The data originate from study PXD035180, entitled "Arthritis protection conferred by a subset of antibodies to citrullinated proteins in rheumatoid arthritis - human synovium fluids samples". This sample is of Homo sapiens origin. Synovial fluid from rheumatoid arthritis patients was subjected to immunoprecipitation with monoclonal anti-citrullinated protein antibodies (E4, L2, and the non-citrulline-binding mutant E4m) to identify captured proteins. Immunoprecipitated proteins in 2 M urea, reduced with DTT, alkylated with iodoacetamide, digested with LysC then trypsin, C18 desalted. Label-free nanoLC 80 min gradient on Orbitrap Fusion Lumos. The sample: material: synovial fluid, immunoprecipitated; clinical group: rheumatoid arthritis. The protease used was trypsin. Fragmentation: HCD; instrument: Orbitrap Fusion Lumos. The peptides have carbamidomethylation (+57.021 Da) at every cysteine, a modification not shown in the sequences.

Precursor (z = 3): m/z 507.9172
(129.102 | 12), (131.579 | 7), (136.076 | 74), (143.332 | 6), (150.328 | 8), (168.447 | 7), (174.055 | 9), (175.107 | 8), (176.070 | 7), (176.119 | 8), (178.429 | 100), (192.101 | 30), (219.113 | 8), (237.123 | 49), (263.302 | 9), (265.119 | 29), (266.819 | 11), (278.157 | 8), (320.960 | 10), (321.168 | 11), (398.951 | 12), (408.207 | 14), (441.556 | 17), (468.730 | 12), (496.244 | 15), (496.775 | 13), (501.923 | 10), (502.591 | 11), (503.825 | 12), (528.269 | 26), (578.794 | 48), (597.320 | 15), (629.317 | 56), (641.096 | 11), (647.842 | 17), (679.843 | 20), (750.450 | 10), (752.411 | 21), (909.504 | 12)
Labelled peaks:
- 136.076: Y immonium
- 629.317: y11(2+)
- 237.123: a2
- 578.794: y10(2+)
- 265.119: b2
- 528.269: y9(2+)
- 752.411: y6
- 679.843: y12(2+)
- 647.842: y12-CH4SO(2+)
- 597.320: y11-CH4SO(2+)
ID: YTTTM[+15.9949]GVNTYKAR
Confidence: good, 90%
Alternative assignments: none close
Modifications: oxidation on M5
Precursor mass error: +0.3 ppm
Intensity explained: 47%
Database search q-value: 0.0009
Order not fixed by the main ion series: M5-V7, N8-R13